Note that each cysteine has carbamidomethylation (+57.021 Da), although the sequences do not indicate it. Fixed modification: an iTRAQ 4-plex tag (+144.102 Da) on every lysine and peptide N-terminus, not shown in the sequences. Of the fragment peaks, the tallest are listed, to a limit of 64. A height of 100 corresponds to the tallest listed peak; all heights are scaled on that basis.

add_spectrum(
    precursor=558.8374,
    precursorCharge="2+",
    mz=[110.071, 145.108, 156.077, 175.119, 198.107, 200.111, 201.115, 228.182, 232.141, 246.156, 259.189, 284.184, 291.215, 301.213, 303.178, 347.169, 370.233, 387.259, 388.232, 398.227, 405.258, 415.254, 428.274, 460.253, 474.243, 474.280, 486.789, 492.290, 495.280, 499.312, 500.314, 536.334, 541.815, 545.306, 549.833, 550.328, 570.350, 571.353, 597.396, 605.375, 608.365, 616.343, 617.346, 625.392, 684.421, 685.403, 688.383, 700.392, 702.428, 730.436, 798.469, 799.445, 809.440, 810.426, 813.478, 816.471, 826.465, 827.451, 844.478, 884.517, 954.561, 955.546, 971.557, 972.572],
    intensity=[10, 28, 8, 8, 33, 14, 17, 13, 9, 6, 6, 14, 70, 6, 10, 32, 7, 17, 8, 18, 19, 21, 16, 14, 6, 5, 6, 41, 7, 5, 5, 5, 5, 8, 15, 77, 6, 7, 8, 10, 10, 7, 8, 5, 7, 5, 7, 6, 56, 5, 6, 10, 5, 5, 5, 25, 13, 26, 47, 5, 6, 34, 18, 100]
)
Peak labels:
* 145.11 = intact tag
* 291.22 = y1
* 301.21 = b1
* 387.26 = a2
* 388.23 = y2-NH3
* 398.23 = b2-NH3
* 405.26 = y2
* 415.25 = b2
* 474.28 = y3-H2O
* 492.29 = y3
* 495.28 = b3-NH3
* 549.83 = parent-H2O 2+
* 550.33 = parent-NH3 2+
* 597.40 = a4
* 605.38 = y4
* 608.37 = b4-NH3
* 625.39 = b4
* 684.42 = y5-H2O
* 685.40 = y5-NH3
* 702.43 = y5
* 798.47 = a6
* 799.45 = y6-NH3
* 809.44 = b6-NH3
* 816.47 = y6
* 826.47 = b6
Candidates:
#1 RNPLSNK: 99%
Theoretical neutral mass: 1115.6655 Da | Backbone bonds with an ion: 6 of 6 | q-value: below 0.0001 | Source protein: Dehydrogenase/reductase SDR family member 4 (Dhrs4, Q99LB2) | Position in protein: 28-34 | Order taken from the database: none

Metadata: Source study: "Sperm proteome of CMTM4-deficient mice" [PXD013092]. Species of origin: Mus musculus. Sample conditions: material: sperm; itraq mix: Cmtm4 knockout and wild type. Proteins were digested with trypsin. Instrument: Q Exactive.